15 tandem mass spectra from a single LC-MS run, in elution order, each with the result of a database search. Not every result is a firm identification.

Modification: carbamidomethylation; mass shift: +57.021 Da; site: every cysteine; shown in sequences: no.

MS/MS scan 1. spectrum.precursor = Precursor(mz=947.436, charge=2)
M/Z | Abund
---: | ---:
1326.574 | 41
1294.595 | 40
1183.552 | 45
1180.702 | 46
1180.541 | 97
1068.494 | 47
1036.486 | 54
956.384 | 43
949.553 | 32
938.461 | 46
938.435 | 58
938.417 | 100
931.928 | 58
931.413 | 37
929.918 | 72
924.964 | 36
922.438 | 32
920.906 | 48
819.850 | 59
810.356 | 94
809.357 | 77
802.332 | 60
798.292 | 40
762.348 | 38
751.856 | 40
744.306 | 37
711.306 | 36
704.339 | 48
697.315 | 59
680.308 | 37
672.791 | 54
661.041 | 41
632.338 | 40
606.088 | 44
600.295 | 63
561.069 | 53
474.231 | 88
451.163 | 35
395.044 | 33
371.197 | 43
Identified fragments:
m/z 371.197: b3
m/z 600.295: b5
m/z 680.308: y6
m/z 697.315: b6-NH3
m/z 762.348: y14++
m/z 809.357: y7
m/z 922.438: y8
m/z 938.435: precursor-H2O++
m/z 1036.486: y9
m/z 1068.494: b10-NH3
m/z 1180.541: y11
m/z 1294.595: y12
m/z 1326.574: b12-NH3
ID: QLETQNGSNIEESSTEK
Match confidence: probable
Monoisotopic mass: 1892.8599 Da; Share of listed intensity explained: 33%; Bond coverage: 7 of 16; Measured neutral mass: 1892.857 Da

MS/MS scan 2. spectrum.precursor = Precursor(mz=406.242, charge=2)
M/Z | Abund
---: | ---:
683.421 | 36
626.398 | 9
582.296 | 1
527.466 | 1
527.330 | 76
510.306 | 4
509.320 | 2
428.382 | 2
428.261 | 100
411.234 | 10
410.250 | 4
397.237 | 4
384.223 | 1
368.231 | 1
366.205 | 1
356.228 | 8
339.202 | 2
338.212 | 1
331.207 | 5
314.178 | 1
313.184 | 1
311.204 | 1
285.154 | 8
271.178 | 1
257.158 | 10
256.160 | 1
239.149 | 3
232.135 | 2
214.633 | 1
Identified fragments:
m/z 214.633: y4++
m/z 257.158: a4
m/z 285.154: b4
m/z 314.178: y3-NH3
m/z 331.207: y3
m/z 356.228: a5
m/z 384.223: b5
m/z 397.237: precursor-H2O++
m/z 410.250: y4-H2O
m/z 411.234: y4-NH3
m/z 428.261: y4
m/z 510.306: y5-NH3
m/z 527.330: y5
m/z 626.398: y6
m/z 683.421: y7
ID: GAGVVPVGR
Match confidence: confident
Monoisotopic mass: 810.4712 Da; Share of listed intensity explained: 93%; Bond coverage: 5 of 8; Measured neutral mass: 810.469 Da

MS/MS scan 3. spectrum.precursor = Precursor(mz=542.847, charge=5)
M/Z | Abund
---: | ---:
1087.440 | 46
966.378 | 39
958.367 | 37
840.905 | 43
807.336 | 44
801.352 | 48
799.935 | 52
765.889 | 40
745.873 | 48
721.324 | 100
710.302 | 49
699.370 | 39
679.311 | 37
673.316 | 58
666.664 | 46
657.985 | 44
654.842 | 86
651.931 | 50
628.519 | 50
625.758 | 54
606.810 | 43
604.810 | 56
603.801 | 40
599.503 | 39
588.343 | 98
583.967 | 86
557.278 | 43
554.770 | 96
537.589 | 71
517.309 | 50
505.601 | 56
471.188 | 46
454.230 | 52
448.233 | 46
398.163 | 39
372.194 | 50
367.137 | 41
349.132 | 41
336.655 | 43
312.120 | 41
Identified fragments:
m/z 336.655: y6++
m/z 625.758: y11++
m/z 840.905: b15++
m/z 1087.440: y10
ID: LAPHEPVSSYQHNYGEDNADAHMK
Match confidence: possible
Measured neutral mass: 2709.199 Da

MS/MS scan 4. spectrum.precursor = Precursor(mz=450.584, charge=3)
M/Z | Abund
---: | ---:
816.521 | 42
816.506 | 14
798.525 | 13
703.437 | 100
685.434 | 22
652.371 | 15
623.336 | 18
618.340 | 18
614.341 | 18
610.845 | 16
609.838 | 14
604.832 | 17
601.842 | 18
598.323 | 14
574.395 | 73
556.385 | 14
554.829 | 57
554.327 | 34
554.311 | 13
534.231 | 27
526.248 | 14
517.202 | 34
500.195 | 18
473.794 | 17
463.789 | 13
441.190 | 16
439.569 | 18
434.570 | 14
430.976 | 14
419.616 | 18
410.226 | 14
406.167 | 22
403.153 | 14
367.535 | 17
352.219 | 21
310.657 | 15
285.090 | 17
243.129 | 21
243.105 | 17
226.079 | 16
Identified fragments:
m/z 226.079: b2-NH3
m/z 243.105: b2
m/z 352.219: y6++
m/z 406.167: b3
m/z 463.789: y8-H2O++
m/z 517.202: b4-NH3
m/z 534.231: b4
m/z 554.327: y9++
m/z 556.385: y5-H2O
m/z 574.395: y5
m/z 609.838: y10-NH3++
m/z 685.434: y6-H2O
m/z 703.437: y6
m/z 816.521: y7
ID: NQYQIESVIKK
Match confidence: confident
Monoisotopic mass: 1348.7351 Da; Share of listed intensity explained: 50%; Bond coverage: 5 of 10; Measured neutral mass: 1348.730 Da

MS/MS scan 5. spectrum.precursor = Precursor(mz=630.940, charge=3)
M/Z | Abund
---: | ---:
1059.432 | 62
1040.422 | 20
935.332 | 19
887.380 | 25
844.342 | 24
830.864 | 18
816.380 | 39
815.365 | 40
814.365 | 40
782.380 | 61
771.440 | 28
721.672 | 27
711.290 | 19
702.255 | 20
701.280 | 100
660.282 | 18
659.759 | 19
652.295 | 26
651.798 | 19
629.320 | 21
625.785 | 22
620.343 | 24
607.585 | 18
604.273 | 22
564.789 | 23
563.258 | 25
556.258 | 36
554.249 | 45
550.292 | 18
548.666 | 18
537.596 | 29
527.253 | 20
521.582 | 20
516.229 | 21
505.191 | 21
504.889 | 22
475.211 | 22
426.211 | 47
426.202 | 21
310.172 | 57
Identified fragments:
m/z 310.172: y2
m/z 426.211: b4-H2O
m/z 505.191: EPYD internal
m/z 554.249: y4
m/z 652.295: b6-H2O
m/z 660.282: b11-H2O++
m/z 701.280: y5
m/z 814.365: y6
m/z 815.365: b7-H2O
m/z 830.864: y13++
m/z 1040.422: y8-H2O
m/z 1059.432: b9-H2O
ID: ETGREPYDEIM(+15.99)EDYK
Match confidence: probable
Monoisotopic mass: 1889.7989 Da; Share of listed intensity explained: 42%; Bond coverage: 5 of 14; Measured neutral mass: 1889.798 Da

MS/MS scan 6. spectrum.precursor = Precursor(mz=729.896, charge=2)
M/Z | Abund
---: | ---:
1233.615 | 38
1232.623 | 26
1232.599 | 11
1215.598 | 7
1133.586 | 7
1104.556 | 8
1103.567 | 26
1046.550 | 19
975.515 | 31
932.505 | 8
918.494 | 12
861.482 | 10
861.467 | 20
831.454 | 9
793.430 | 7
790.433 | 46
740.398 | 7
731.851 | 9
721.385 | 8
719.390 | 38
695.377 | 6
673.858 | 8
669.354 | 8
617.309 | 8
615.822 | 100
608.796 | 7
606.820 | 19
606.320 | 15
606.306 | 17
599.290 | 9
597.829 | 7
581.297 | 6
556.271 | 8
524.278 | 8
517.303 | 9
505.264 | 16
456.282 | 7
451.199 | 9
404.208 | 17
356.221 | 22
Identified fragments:
m/z 356.221: b3
m/z 505.264: y5
m/z 581.297: b6-NH3
m/z 606.306: y6
m/z 669.354: b7
m/z 719.390: y7
m/z 721.385: precursor-NH3++
m/z 740.398: b8
m/z 790.433: y8
m/z 861.467: y9
m/z 975.515: y10
m/z 1046.550: y11
m/z 1103.567: y12
m/z 1215.598: y13-NH3
m/z 1232.623: y13
m/z 1233.615: y13 iso1
ID: IIEGANAAITSAAEK
Match confidence: confident
Monoisotopic mass: 1457.7726 Da; Share of listed intensity explained: 51%; Bond coverage: 9 of 14; Measured neutral mass: 1457.777 Da
Probable co-eluting peptide: DDPSQSTNVLGEAK, 2+, precursor 730.85. Ions: y5 517.303, y8 831.454, y9 918.494, y11 1133.586

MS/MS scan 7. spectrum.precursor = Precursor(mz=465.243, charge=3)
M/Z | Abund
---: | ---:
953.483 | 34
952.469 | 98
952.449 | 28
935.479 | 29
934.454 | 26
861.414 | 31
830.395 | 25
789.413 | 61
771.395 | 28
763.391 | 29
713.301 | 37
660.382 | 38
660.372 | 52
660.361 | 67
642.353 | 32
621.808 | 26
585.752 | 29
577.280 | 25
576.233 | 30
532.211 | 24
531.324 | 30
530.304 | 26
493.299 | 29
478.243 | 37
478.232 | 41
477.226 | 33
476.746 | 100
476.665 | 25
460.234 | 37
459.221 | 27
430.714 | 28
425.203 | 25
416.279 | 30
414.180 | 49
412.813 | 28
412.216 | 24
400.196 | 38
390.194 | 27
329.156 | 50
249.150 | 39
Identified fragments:
m/z 329.156: b3
m/z 476.746: y7++
m/z 531.324: y4
m/z 642.353: y5-H2O
m/z 660.372: y5
m/z 771.395: y6-H2O
m/z 789.413: y6
m/z 934.454: y7-H2O
m/z 952.469: y7
ID: WAAIYEEDIRK
Match confidence: confident
Monoisotopic mass: 1392.7038 Da; Share of listed intensity explained: 32%; Bond coverage: 5 of 10; Measured neutral mass: 1392.707 Da

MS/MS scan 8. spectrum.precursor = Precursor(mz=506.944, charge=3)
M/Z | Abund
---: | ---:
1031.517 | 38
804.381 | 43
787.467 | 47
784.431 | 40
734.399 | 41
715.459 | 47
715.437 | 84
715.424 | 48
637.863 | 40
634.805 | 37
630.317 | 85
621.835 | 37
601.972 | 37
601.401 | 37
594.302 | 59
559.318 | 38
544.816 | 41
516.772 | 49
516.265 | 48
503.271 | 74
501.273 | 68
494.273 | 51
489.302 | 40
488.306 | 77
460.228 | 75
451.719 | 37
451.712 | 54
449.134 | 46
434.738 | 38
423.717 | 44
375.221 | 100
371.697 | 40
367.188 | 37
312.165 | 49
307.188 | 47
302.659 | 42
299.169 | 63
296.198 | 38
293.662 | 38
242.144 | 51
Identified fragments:
m/z 293.662: b5-H2O++
m/z 299.169: ANI internal
m/z 302.659: b5++
m/z 367.188: b6++
m/z 375.221: y3
m/z 488.306: y4
m/z 489.302: b4
m/z 501.273: precursor-NH3+++
m/z 516.265: b9++
m/z 601.401: y5
m/z 715.437: y6
m/z 1031.517: b9
ID: RGKFDEANILLDK
Match confidence: confident
Monoisotopic mass: 1517.8202 Da; Share of listed intensity explained: 34%; Bond coverage: 7 of 12; Measured neutral mass: 1517.810 Da

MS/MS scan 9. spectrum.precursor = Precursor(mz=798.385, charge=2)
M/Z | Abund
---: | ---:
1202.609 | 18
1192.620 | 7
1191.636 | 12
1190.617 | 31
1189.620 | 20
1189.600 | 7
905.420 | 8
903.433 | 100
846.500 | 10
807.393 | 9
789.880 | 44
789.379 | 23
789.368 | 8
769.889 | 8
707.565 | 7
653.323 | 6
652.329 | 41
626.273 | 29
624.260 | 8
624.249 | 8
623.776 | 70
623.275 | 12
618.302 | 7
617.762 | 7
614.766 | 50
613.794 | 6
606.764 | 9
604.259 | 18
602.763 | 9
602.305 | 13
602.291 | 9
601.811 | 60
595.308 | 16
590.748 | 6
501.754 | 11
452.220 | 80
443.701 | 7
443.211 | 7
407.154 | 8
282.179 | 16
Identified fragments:
m/z 407.154: b3
m/z 595.308: y10++
m/z 652.329: y11++
m/z 789.379: precursor-H2O++
m/z 789.880: precursor-NH3++
m/z 846.500: y7
m/z 1189.620: y10
ID: EYNPDMSLEELKK
Match confidence: probable
Monoisotopic mass: 1594.7549 Da; Share of listed intensity explained: 20%; Bond coverage: 3 of 12; Measured neutral mass: 1594.755 Da

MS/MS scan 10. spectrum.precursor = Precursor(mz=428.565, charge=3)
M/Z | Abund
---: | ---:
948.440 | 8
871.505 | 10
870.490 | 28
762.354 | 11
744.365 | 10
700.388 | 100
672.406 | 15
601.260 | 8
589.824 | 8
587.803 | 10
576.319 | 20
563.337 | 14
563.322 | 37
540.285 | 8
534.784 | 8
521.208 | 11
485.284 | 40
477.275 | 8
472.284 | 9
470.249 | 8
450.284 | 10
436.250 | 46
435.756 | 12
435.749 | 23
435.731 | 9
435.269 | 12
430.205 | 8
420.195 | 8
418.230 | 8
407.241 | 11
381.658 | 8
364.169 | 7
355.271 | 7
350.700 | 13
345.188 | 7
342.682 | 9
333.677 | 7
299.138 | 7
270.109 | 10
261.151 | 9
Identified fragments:
m/z 350.700: y5++
m/z 407.241: y6++
m/z 435.269: y3
m/z 435.749: y7++
m/z 485.284: y8++
m/z 563.337: y4
m/z 576.319: y10-NH3++
m/z 700.388: y5
m/z 870.490: y7
ID: DQAVGIHQFIR
Match confidence: confident
Monoisotopic mass: 1282.6782 Da; Share of listed intensity explained: 43%; Bond coverage: 6 of 10; Measured neutral mass: 1282.673 Da

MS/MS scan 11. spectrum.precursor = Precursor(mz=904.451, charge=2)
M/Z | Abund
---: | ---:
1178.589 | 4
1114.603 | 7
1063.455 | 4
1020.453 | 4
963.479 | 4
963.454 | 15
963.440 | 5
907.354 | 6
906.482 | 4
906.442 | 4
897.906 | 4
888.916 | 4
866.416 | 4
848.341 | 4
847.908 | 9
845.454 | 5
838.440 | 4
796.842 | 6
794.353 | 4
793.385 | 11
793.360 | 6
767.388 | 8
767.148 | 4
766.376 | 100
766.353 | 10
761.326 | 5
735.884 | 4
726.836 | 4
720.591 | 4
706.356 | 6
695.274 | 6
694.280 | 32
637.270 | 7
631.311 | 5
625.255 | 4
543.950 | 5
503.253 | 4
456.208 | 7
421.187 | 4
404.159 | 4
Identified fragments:
m/z 404.159: y4-NH3
m/z 421.187: y4
m/z 456.208: PEQT internal
m/z 503.253: b4
m/z 631.311: b5
m/z 637.270: y6
m/z 694.280: y7
m/z 766.376: y15++
m/z 793.360: y8
m/z 845.454: b7
m/z 847.908: y16++
m/z 906.442: y9
m/z 963.454: y10
m/z 1114.603: b10
ID: LYPEQTLGIVGESGCGK
Match confidence: confident
Monoisotopic mass: 1806.8822 Da; Share of listed intensity explained: 61%; Bond coverage: 10 of 16; Measured neutral mass: 1806.887 Da

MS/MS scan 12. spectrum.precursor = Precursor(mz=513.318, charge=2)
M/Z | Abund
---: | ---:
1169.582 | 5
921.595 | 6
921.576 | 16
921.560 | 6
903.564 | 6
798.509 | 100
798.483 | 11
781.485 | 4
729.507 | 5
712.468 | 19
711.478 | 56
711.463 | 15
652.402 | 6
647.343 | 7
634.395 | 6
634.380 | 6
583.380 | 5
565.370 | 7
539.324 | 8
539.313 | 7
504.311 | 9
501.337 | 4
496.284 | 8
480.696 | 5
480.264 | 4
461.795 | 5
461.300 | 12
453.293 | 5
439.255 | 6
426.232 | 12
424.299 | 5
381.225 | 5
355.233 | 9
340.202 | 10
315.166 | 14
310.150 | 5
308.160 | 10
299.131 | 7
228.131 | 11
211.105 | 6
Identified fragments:
m/z 211.105: b2-NH3
m/z 228.131: b2
m/z 315.166: b3
m/z 355.233: IQI internal
m/z 426.232: SPIQ internal
m/z 501.337: y4
m/z 504.311: precursor-H2O++
m/z 565.370: PIQII internal
m/z 711.478: y6
m/z 781.485: y7-NH3
m/z 798.509: y7
ID: NLSPIQIIK
Match confidence: probable
Monoisotopic mass: 1024.6281 Da; Share of listed intensity explained: 52%; Bond coverage: 3 of 8; Measured neutral mass: 1024.621 Da

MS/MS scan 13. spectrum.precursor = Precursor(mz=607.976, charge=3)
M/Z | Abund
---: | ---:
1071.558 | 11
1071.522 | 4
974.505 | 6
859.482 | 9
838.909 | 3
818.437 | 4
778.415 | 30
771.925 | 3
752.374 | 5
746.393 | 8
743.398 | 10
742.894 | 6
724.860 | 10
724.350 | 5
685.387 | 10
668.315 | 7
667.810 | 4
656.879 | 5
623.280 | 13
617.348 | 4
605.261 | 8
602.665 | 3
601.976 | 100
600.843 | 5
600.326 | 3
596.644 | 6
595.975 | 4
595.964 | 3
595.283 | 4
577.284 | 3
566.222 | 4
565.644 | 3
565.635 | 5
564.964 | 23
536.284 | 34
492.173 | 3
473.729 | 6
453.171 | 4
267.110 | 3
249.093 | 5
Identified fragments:
m/z 267.110: b2
m/z 453.171: b4
m/z 536.284: y9++
m/z 564.964: y15+++
m/z 595.283: a6
m/z 600.326: y10++
m/z 601.976: precursor-H2O+++
m/z 605.261: b6-H2O
m/z 617.348: y5
m/z 623.280: b6
m/z 656.879: y11++
m/z 667.810: b12++
m/z 668.315: b12++ iso1
m/z 685.387: y12++
m/z 724.350: b13++
m/z 742.894: y13++
m/z 743.398: y13++ iso1
m/z 746.393: y6
m/z 778.415: y14++
m/z 859.482: y7
m/z 974.505: y8
m/z 1071.558: y9
ID: EHADGLKPDLEEILDK
Match confidence: confident
Monoisotopic mass: 1820.9156 Da; Share of listed intensity explained: 79%; Bond coverage: 13 of 15; Measured neutral mass: 1820.906 Da

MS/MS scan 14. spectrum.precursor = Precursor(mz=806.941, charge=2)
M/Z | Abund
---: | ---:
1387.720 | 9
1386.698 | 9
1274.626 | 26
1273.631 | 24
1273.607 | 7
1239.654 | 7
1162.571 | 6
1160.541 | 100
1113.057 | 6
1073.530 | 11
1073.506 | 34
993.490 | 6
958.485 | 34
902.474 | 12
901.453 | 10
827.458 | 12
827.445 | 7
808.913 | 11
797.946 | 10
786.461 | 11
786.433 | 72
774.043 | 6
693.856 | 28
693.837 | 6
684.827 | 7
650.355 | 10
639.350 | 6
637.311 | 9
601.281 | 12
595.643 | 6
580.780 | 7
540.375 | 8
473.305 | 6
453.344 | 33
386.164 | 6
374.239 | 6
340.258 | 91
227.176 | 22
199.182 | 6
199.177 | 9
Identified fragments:
m/z 199.182: a2
m/z 227.176: b2
m/z 340.258: b3
m/z 374.239: y3
m/z 453.344: b4
m/z 473.305: y4
m/z 540.375: b5
m/z 580.780: y11++
m/z 637.311: y12++
m/z 693.856: y13++
m/z 786.433: y7
m/z 797.946: precursor-H2O++
m/z 827.445: b8
m/z 901.453: y8
m/z 958.485: y9
m/z 1073.506: y10
m/z 1160.541: y11
m/z 1239.654: b12
m/z 1273.631: y12
m/z 1274.626: y12 iso1
m/z 1386.698: y13
ID: IILISDGDPTDVQVK
Match confidence: confident
Monoisotopic mass: 1611.8720 Da; Share of listed intensity explained: 77%; Bond coverage: 9 of 14; Measured neutral mass: 1611.867 Da

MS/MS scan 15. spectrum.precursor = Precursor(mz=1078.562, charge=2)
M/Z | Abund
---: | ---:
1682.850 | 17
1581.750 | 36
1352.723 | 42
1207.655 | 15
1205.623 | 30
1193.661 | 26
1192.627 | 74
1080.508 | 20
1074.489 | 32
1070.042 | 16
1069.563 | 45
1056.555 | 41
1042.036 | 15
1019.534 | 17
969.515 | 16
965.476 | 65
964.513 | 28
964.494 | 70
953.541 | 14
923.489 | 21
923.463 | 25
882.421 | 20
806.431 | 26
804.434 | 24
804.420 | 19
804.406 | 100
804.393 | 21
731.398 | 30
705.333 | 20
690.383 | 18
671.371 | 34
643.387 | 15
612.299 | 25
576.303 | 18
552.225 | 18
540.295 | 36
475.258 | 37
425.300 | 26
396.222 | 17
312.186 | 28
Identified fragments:
m/z 312.186: b3
m/z 475.258: b4
m/z 540.295: y4
m/z 576.303: b5
m/z 671.371: b6-H2O
m/z 804.420: b7
m/z 964.494: y8
m/z 1019.534: y17-NH3++
m/z 1069.563: precursor-H2O++
m/z 1070.042: precursor-NH3++
m/z 1192.627: b10
m/z 1205.623: y10
m/z 1352.723: y11
ID: TPIYTLDFQIPQQAEHVR
Match confidence: probable
Monoisotopic mass: 2155.1062 Da; Share of listed intensity explained: 39%; Bond coverage: 7 of 17; Measured neutral mass: 2155.109 Da

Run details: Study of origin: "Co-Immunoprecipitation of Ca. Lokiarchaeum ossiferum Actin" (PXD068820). Sample from Candidatus Lokiarchaeum ossiferum. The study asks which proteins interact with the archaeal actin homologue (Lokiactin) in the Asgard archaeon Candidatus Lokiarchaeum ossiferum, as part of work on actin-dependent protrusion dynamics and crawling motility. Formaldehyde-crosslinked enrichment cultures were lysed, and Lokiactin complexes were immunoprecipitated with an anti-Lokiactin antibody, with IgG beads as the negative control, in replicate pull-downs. Recorded for this sample: material: formaldehyde-crosslinked cell lysate; treatment: anti-Lokiactin antibody pull-down; extract: immunoprecipitation, on-bead digest. Peptides were generated by digestion with trypsin. MS instrument: timsTOF HT.